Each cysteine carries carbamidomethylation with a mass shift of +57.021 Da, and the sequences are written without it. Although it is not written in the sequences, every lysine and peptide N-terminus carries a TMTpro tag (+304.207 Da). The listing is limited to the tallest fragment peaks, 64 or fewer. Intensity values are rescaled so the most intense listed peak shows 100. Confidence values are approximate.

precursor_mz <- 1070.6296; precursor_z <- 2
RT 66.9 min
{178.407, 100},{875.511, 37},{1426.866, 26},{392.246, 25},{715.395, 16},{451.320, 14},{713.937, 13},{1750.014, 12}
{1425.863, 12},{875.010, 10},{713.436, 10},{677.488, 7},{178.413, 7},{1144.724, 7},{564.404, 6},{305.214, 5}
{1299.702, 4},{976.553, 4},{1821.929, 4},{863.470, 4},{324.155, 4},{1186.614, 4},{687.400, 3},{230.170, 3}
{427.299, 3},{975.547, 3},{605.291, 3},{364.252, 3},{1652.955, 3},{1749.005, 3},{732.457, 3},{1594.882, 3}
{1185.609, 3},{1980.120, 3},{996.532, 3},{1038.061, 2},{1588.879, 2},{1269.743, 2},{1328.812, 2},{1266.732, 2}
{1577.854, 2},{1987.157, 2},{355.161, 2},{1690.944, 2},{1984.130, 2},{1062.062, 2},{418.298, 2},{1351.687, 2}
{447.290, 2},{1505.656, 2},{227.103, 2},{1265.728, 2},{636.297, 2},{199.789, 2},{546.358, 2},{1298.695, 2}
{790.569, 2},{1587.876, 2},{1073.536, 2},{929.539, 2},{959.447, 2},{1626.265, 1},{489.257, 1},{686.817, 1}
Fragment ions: {"y1 +K": 451.32, "y2 +I": 564.40, "y3 +L": 677.49, "y4 +I": 790.57, "y7 +PQE": 1144.72, "y9 +PS": 1328.81, "y10 +P": 1425.86, "y10++": 713.44, "y13 +PPE": 1749.01, "y13++": 875.01, "b1 +S": 392.25, "b4 +PPE": 715.40, "b7 +PPS": 996.53, "a1": 364.25, "a4": 687.40, "internal PPE": 324.16, "internal PQE": 355.16, "internal PPEPPS": 605.29, "internal PPSPQE": 636.30, "cleaved tag": 305.21, "y10++ iso1": 713.94}
Top hit: SPPEPPSPQEILIK (confidence 0.99)
PTMs: only the fixed ones
Calculated monoisotopic mass: 2139.2437 Da
Matched intensity: 36%
Bonds covered: 8 of 13
Protein: Protein FAM171A2 (FAM171A2, A8MVW0)
Organism: Homo sapiens
Measured neutral mass: 2139.245 Da
Residues the ladder does not order: P2-E4, P6-S7, P8-E10

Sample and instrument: Species: Homo sapiens. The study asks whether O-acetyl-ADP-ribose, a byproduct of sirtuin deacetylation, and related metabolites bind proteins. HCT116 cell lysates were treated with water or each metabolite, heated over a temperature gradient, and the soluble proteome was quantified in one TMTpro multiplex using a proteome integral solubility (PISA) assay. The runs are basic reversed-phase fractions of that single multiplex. The peptides result from digestion with trypsin. Fragment spectra were generated by HCD and measured on Orbitrap Fusion Lumos.